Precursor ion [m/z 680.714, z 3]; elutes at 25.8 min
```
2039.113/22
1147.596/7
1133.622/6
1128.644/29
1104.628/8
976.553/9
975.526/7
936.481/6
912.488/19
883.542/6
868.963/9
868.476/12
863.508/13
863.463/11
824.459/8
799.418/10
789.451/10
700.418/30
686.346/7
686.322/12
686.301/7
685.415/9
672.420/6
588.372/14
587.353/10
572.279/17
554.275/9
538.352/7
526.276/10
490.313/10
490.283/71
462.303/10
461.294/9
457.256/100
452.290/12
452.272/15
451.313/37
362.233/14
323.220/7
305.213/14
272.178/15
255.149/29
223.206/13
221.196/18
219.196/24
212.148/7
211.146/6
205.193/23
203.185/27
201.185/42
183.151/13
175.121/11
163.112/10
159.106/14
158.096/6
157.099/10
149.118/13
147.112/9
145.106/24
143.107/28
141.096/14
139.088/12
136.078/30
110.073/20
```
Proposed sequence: (itraq8)-GQPIYIQFSNHK(itraq8)
Estimated confidence: 99%
Modifications: an iTRAQ 8-plex tag on the N-terminus and an iTRAQ 8-plex tag on K12 | Molecular formula: C80[13C]14H146N24[15N]2O24 | Explained intensity: 28% | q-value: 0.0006 | Protein match: Polypyrimidine tract-binding protein 1 (PTBP1, A0ABI8A651) | Position in protein: 190-201 | Neutral mass: 2039.120 Da
Fragment annotation:
| m/z | ion |
|---|---|
| 110.073 | imm H |
| 136.078 | imm Y |
| 305.213 | tag ion |
| 362.233 | b1 |
| 451.313 | y1 |
| 462.303 | a2 |
| 490.283 | b2 |
| 587.353 | b3 |
| 588.372 | y2 |
| 700.418 | b4 |
| 789.451 | y4 |
| 863.508 | b5 |
| 976.553 | b6 |
| 1104.628 | b7 |

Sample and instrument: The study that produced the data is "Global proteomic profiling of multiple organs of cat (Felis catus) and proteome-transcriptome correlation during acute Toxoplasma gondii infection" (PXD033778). Sample source (organism): Felis catus. Digestion: trypsin. Source instrument: TripleTOF 5600.